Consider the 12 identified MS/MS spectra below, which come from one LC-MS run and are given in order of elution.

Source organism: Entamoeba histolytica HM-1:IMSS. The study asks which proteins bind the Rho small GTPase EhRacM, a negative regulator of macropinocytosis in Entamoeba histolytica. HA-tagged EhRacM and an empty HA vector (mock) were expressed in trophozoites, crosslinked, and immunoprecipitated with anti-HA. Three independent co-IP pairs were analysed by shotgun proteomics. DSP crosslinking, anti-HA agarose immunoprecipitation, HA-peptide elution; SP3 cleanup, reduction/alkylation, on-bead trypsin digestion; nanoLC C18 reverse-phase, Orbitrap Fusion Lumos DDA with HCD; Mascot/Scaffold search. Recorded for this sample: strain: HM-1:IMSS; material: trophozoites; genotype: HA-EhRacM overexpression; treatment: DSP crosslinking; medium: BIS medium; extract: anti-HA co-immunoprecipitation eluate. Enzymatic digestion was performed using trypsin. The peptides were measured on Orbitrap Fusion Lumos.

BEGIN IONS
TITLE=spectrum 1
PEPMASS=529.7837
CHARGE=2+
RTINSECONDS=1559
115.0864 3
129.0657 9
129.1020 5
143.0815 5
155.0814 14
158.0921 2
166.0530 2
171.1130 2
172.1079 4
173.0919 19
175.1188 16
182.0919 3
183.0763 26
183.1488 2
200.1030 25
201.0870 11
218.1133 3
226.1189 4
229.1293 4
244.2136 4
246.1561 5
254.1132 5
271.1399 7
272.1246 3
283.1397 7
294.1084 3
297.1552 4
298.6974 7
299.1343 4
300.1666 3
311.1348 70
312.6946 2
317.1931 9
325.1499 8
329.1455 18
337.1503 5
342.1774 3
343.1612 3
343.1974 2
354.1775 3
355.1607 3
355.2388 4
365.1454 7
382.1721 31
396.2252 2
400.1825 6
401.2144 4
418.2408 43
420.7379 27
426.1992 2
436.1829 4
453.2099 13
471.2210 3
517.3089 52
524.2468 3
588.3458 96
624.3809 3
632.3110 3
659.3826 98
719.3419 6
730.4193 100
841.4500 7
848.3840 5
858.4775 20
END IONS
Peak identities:
int(AA-CO): 115.0864
int(AA): 143.0815
y1-NH3: 158.0921
int(AV): 171.1130
int(AQ-CO): 172.1079
a2: 173.0919
y1: 175.1188
b2-H2O: 183.0763
int(AQ): 200.1030
b2: 201.0870
y2-NH3: 229.1293
y2: 246.1561
int(AQA): 271.1399
y3-NH3: 300.1666
b3-H2O: 311.1348
y3: 317.1931
b3: 329.1455
int(AQAA): 342.1774
int(AAVT): 343.1974
b4-H2O: 382.1721
b4: 400.1825
y4-NH3: 401.2144
y4: 418.2408
y9-H2O 2+: 420.7379
b5-H2O: 453.2099
b5: 471.2210
y5: 517.3089
b6-H2O: 524.2468
y6: 588.3458
y7: 659.3826
y8: 730.4193
y9-NH3: 841.4500
y9: 858.4775
Top candidate: EAQAAAVTAAR
Confidence in the match: almost certain, 99%

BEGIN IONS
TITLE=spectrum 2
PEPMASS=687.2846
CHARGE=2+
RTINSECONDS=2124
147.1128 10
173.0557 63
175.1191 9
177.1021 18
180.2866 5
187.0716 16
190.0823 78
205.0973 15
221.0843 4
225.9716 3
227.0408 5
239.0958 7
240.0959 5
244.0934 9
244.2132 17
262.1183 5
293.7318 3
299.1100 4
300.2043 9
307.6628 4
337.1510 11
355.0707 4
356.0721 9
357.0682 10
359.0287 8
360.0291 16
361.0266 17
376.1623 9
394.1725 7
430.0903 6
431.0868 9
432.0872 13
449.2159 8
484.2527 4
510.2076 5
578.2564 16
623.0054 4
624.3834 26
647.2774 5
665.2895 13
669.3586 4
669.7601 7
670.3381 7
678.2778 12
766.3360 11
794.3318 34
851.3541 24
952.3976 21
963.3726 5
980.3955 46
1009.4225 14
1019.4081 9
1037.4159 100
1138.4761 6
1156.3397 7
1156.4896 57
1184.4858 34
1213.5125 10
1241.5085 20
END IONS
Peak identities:
y2-NH3: 173.0557
int(GF-CO): 177.1021
int(EG): 187.0716
y2: 190.0823
int(GF): 205.0973
int(GEG): 244.0934
int(GFG): 262.1183
y3: 337.1510
y4-H2O: 376.1623
y4: 394.1725
b3: 449.2159
b9-H2O 2+: 510.2076
b4: 578.2564
b5-H2O: 647.2774
b5: 665.2895
parent-H2O 2+: 678.2778
a6: 766.3360
b6: 794.3318
b7: 851.3541
a8: 952.3976
b8-NH3: 963.3726
b8: 980.3955
a9: 1009.4225
b9-H2O: 1019.4081
b9: 1037.4159
a10: 1156.4896
b10: 1184.4858
a11: 1213.5125
b11: 1241.5085
Top candidate: RYEESEGEGFGN
Confidence in the match: almost certain, 99%

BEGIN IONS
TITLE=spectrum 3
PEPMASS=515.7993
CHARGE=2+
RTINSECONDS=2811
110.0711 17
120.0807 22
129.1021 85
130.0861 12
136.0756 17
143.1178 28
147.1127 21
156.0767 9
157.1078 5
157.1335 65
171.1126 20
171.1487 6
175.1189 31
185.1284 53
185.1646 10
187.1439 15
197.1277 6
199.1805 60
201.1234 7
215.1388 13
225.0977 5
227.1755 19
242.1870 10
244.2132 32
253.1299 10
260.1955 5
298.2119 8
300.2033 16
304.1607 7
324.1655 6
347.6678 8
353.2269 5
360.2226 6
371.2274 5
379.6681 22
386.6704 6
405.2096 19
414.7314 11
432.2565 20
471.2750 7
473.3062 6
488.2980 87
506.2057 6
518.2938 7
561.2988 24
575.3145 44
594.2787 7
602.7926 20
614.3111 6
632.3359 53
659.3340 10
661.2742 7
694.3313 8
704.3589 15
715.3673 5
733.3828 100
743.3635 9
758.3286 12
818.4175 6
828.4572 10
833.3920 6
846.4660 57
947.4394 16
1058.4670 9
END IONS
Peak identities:
y1-H2O: 157.1078
a2: 157.1335
y1: 175.1189
b2: 185.1284
b3: 298.2119
y8-H2O 2+: 414.7314
y4: 432.2565
y9-H2O 2+: 471.2750
y5: 561.2988
y6: 632.3359
y7-H2O: 715.3673
y7: 733.3828
y8-H2O: 828.4572
y8: 846.4660
Top candidate: ALLTAEASVR
Confidence in the match: almost certain, 99%
Apparently also in the isolation window: LLLKENEEGLTER (3+, m/z 515.28): b2 227.1755, y2 304.1607, y3 405.2096, y4 518.2938, y5 575.3145, y6 704.3589, y8 947.4394

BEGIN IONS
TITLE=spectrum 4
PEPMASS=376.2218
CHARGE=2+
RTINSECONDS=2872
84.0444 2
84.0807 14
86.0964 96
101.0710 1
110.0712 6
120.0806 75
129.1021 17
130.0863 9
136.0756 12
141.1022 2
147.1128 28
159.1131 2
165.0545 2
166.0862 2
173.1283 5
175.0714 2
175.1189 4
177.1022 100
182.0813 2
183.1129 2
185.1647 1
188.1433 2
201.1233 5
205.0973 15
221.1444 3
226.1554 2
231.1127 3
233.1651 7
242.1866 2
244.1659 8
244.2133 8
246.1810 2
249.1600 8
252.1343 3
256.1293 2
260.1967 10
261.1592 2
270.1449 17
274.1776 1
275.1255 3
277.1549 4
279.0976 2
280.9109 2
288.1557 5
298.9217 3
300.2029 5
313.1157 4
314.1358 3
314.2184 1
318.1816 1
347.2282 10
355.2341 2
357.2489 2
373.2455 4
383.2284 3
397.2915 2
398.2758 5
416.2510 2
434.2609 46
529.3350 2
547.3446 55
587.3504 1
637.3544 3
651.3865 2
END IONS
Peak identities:
imm K-NH3: 84.0807
imm L/I: 86.0964
imm F: 120.0806
y1-H2O: 129.1021
y1-NH3: 130.0863
y1: 147.1128
int(IS-CO): 173.1283
int(SS): 175.0714
a2: 177.1022
int(IS-H2O): 183.1129
int(IS): 201.1233
b2: 205.0973
int(FI-CO): 233.1651
y2-H2O: 242.1866
y2: 260.1967
int(FI): 261.1592
int(ISS-H2O): 270.1449
y5 2+: 274.1776
int(ISS): 288.1557
b3: 318.1816
y3: 347.2282
y4-H2O: 416.2510
y4: 434.2609
y5-H2O: 529.3350
y5: 547.3446
Top candidate: GFISSIK
Confidence in the match: almost certain, 98%

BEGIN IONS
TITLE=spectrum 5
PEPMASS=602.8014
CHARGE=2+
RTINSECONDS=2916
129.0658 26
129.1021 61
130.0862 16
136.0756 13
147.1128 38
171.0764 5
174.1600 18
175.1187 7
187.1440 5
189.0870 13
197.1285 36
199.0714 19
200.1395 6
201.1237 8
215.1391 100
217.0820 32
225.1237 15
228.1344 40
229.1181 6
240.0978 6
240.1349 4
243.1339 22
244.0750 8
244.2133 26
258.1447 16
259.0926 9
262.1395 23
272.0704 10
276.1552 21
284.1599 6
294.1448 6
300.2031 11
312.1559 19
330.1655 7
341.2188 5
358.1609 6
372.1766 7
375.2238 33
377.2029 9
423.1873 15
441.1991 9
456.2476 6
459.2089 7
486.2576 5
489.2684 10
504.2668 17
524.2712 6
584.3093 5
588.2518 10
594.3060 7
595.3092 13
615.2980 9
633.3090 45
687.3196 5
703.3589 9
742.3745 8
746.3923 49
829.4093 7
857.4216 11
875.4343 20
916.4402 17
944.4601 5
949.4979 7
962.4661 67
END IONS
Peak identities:
y1-H2O: 129.1021
y1-NH3: 130.0862
y1: 147.1128
int(SE-CO): 189.0870
int(SE-H2O): 199.0714
int(LS): 201.1237
a2: 215.1391
int(SE): 217.0820
b2-H2O: 225.1237
int(EV): 229.1181
b2: 243.1339
y2-H2O: 258.1447
int(EE): 259.0926
y2: 276.1552
b3-H2O: 312.1559
b3: 330.1655
int(EEV): 358.1609
int(EIE): 372.1766
y3: 375.2238
b4-H2O: 441.1991
b4: 459.2089
y4-H2O: 486.2576
y4: 504.2668
y5-H2O: 615.2980
y5: 633.3090
y6: 746.3923
y7-H2O: 857.4216
y7: 875.4343
y8-H2O: 944.4601
y8: 962.4661
Top candidate: ELSEIEEVEK
Confidence in the match: almost certain, 99%
Apparently also in the isolation window: EC[+57.0215]SSFAFTEK (2+, m/z 603.26): y3 377.2029, y4 524.2712, y5 595.3092, y6 742.3745, y7 829.4093, y8 916.4402

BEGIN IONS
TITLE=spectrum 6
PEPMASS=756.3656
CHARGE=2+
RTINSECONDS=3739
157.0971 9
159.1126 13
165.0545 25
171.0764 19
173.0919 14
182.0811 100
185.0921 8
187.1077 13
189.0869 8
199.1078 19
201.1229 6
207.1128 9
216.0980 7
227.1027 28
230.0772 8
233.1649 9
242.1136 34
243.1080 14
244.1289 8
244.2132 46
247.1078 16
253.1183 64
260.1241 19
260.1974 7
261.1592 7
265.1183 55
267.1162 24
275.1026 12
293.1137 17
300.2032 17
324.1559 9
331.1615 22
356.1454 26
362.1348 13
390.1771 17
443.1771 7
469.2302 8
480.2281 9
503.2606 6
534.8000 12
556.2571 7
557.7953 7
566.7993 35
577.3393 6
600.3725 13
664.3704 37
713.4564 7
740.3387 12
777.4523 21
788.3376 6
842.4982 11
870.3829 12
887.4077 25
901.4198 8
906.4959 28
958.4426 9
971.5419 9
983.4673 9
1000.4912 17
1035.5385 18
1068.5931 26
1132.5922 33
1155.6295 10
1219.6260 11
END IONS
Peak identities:
y2: 260.1974
a2: 265.1183
b2-H2O: 275.1026
b2: 293.1137
int(PEE): 356.1454
b3-H2O: 362.1348
int(SPEE): 443.1771
int(PEEI): 469.2302
y10-CH4SO 2+: 534.8000
y10-H2O 2+: 557.7953
y10 2+: 566.7993
y5: 577.3393
y6-CH4SO: 600.3725
y6: 664.3704
y7-CH4SO: 713.4564
y7: 777.4523
y8-CH4SO: 842.4982
y8: 906.4959
y9-CH4SO: 971.5419
y9: 1035.5385
y10-CH4SO: 1068.5931
y10: 1132.5922
y11-CH4SO: 1155.6295
y11: 1219.6260
Top candidate: EYSPEEISAM[+15.9949]VIK
Confidence in the match: almost certain, 99%

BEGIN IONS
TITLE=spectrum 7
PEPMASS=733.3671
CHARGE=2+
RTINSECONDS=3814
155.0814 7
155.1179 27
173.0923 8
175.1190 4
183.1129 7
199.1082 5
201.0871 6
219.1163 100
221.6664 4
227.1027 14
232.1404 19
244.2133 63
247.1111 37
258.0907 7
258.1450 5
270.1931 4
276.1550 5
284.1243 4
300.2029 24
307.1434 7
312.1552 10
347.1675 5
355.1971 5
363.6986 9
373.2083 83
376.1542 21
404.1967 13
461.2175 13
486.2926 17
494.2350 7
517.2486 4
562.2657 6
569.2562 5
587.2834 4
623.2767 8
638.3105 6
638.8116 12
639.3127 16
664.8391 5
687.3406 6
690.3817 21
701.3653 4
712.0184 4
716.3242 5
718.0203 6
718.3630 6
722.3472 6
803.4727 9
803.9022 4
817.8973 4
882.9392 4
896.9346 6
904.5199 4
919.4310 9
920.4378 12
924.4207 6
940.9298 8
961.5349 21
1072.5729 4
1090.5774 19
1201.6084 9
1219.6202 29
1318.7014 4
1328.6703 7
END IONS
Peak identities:
b2-CH4SO: 183.1129
int(PE-CO): 199.1082
a2: 219.1163
int(PE): 227.1027
b2: 247.1111
y2-H2O: 258.1450
y2: 276.1550
b3-CH4SO: 312.1552
y3-H2O: 355.1971
y3: 373.2083
b3: 376.1542
y4: 486.2926
y6: 690.3817
parent-CH4SO 2+: 701.3653
y7: 803.4727
y8: 904.5199
y9: 961.5349
y10-H2O: 1072.5729
y10: 1090.5774
y11-H2O: 1201.6084
y11: 1219.6202
Top candidate: M[+15.9949]VEEGTLGFLPEK
Confidence in the match: almost certain, 99%

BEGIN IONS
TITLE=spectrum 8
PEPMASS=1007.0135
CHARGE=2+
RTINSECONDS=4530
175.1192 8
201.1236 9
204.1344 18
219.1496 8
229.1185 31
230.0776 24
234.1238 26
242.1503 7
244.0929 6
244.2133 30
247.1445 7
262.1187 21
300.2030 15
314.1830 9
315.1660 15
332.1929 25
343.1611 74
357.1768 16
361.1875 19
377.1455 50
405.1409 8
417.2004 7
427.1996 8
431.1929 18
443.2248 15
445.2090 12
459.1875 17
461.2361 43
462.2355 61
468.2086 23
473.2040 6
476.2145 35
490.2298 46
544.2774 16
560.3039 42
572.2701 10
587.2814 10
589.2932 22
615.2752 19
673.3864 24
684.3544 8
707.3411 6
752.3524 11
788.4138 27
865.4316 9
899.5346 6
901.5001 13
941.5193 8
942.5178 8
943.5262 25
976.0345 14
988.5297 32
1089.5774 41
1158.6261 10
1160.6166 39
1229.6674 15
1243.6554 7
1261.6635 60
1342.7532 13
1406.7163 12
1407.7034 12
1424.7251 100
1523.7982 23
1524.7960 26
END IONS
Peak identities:
a2: 201.1236
y2: 204.1344
int(FV-CO): 219.1496
b2: 229.1185
int(DN): 230.0776
int(NF-CO): 234.1238
int(FV): 247.1445
int(NF): 262.1187
y3-H2O: 314.1830
a3: 315.1660
y3: 332.1929
b3: 343.1611
int(VEQ): 357.1768
int(NFV): 361.1875
int(DNF): 377.1455
int(TSLD): 417.2004
y4-H2O: 443.2248
y4: 461.2361
a4: 462.2355
b4-NH3: 473.2040
int(DNFV): 476.2145
b4: 490.2298
y5: 560.3039
b5-NH3: 572.2701
b5: 589.2932
y6: 673.3864
y7: 788.4138
y8: 901.5001
y9: 988.5297
y10: 1089.5774
y11: 1160.6166
y12-H2O: 1243.6554
y12: 1261.6635
y13-H2O: 1406.7163
y13-NH3: 1407.7034
y13: 1424.7251
y14: 1523.7982
y14 M+1: 1524.7960
Top candidate: IDNFVYTATSLDIVEQGK
Confidence in the match: almost certain, 99%

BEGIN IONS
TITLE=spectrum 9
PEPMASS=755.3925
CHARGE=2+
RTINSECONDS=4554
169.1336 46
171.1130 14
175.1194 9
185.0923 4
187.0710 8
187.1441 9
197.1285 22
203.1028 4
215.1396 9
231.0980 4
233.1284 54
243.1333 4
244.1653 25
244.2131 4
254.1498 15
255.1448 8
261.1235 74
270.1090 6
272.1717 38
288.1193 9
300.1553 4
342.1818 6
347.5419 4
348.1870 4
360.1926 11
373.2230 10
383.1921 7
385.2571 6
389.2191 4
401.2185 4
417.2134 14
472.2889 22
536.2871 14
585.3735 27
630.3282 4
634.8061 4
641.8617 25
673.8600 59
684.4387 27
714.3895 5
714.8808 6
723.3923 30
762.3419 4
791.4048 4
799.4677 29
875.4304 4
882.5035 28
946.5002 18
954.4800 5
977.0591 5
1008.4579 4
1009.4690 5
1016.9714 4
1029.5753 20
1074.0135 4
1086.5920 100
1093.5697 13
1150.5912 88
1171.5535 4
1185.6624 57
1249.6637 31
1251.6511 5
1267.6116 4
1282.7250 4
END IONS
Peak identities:
int(PV-CO): 169.1336
y1: 175.1194
int(PV): 197.1285
a2: 233.1284
int(PVG): 254.1498
y2-NH3: 255.1448
b2: 261.1235
y2: 272.1717
b3-H2O: 342.1818
b3: 360.1926
y3: 385.2571
a4: 389.2191
int(PVGF): 401.2185
b4: 417.2134
y4: 472.2889
y5: 585.3735
y12-CH4SO 2+: 641.8617
y12 2+: 673.8600
y6: 684.4387
parent-CH4SO 2+: 723.3923
b7-CH4SO: 762.3419
y7: 799.4677
y8-CH4SO: 882.5035
y8: 946.5002
y9-CH4SO: 1029.5753
y10-CH4SO: 1086.5920
y9: 1093.5697
y10: 1150.5912
y11-CH4SO: 1185.6624
y11: 1249.6637
Top candidate: YPVGFM[+15.9949]DVLSIPR
Confidence in the match: almost certain, 99%

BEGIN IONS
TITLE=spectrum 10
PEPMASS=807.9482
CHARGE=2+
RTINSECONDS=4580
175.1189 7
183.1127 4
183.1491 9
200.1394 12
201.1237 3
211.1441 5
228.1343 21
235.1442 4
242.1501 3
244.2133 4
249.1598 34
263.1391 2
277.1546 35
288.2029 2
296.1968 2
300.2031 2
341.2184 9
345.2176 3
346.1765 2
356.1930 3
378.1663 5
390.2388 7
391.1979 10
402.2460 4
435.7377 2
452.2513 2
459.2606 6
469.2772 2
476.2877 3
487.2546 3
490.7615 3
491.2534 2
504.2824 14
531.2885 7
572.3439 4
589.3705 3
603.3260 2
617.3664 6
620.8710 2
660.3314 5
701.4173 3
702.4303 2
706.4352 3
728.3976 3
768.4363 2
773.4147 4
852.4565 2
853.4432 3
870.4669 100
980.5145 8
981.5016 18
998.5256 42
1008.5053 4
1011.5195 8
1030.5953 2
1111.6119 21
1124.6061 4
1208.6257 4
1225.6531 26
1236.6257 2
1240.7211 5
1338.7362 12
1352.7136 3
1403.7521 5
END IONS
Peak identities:
y1: 175.1189
int(PL-CO): 183.1491
int(LN-CO): 200.1394
int(PL): 211.1441
int(LN): 228.1343
int(IQ): 242.1501
a2: 249.1598
b2: 277.1546
y2: 288.2029
int(LNI): 341.2184
int(NIQ): 356.1930
b3: 390.2388
int(YLN): 391.1979
y3: 402.2460
y7 2+: 435.7377
int(LNIQ): 469.2772
a4: 476.2877
b4-NH3: 487.2546
y8-H2O 2+: 490.7615
y8-NH3 2+: 491.2534
b4: 504.2824
y4: 531.2885
a5: 589.3705
b5: 617.3664
y5: 660.3314
b6-NH3: 728.3976
y6: 773.4147
y7-H2O: 852.4565
y7-NH3: 853.4432
y7: 870.4669
y8-H2O: 980.5145
y8-NH3: 981.5016
y8: 998.5256
y9: 1111.6119
y10-NH3: 1208.6257
y10: 1225.6531
y11: 1338.7362
Top candidate: LYLNIQPLEENLR
Confidence in the match: almost certain, 99%

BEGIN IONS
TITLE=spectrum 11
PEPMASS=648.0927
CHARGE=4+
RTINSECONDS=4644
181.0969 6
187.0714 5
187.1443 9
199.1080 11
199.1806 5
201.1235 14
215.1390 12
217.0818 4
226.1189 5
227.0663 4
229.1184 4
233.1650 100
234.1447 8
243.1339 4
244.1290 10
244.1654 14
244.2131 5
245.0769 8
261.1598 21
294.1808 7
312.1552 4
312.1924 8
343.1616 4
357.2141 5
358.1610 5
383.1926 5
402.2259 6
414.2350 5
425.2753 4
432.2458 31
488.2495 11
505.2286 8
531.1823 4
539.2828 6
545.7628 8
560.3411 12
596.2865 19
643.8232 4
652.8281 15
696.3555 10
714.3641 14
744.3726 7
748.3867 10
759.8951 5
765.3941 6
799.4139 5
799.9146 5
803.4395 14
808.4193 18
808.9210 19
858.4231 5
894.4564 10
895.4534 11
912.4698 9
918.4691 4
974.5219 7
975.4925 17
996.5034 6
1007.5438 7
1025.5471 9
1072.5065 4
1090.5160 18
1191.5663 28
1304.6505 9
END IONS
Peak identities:
int(PT-H2O): 181.0969
int(TI-CO): 187.1443
int(PT): 199.1080
int(DI-CO): 201.1235
int(TI): 215.1390
int(TD): 217.0818
int(ED-H2O): 227.0663
int(DI): 229.1184
a2: 233.1650
y2: 234.1447
int(IE): 243.1339
int(DK): 244.1290
int(ED): 245.0769
b2: 261.1598
int(LPT-H2O): 294.1808
int(LPT): 312.1924
int(IDK): 357.2141
int(IED): 358.1610
y7 2+: 402.2259
y4-H2O: 414.2350
int(LPTI): 425.2753
y4: 432.2458
y9 2+: 488.2495
b4: 505.2286
y15 3+: 539.2828
y10 2+: 545.7628
y5: 560.3411
y11 2+: 596.2865
y12 2+: 652.8281
y14 2+: 759.8951
y15-NH3 2+: 799.9146
y7: 803.4395
y15 2+: 808.4193
y15 2+ M+1: 808.9210
y8: 918.4691
b8: 974.5219
y9: 975.4925
y10-H2O: 1072.5065
y10: 1090.5160
y11: 1191.5663
y12: 1304.6505
Top candidate: FIEDIDKLPTILTDGDGWKPTSK
Confidence in the match: almost certain, 99%

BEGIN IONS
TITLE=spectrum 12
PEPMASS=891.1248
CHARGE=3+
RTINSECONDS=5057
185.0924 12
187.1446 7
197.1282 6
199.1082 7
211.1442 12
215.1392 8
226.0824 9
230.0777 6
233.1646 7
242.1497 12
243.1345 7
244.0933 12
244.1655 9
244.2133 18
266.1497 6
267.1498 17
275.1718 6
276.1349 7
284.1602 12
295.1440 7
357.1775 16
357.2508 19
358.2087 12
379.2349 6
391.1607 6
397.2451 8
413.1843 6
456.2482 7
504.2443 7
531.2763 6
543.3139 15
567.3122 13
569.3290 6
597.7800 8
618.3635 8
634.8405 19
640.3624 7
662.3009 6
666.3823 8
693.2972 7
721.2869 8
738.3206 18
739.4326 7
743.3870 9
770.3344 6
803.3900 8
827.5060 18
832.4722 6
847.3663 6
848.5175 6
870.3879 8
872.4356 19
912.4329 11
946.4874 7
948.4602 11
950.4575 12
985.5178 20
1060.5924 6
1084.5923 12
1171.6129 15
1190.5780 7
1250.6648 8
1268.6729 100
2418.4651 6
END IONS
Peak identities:
int(PS): 185.0924
int(VP): 197.1282
int(PI): 211.1442
int(IE-CO): 215.1392
int(EN-H2O): 226.0824
int(IE): 243.1345
int(EN): 244.0933
int(VPS-H2O): 266.1497
a2: 267.1498
int(FQ): 276.1349
int(VPS): 284.1602
b2: 295.1440
int(IEN): 357.1775
y3: 357.2508
int(PSVI): 397.2451
int(IENV): 456.2482
y5: 543.3139
int(PIIEN): 567.3122
y12 2+: 634.8405
int(PIIENV): 666.3823
b6-NH3: 721.2869
b6: 738.3206
y7: 743.3870
y8: 872.4356
b8: 948.4602
y9: 985.5178
y10: 1084.5923
y11: 1171.6129
b10: 1190.5780
y12-H2O: 1250.6648
y12: 1268.6729
Top candidate: FFQSNNPIIENVPSVIEEAGEPIK
Confidence in the match: almost certain, 99%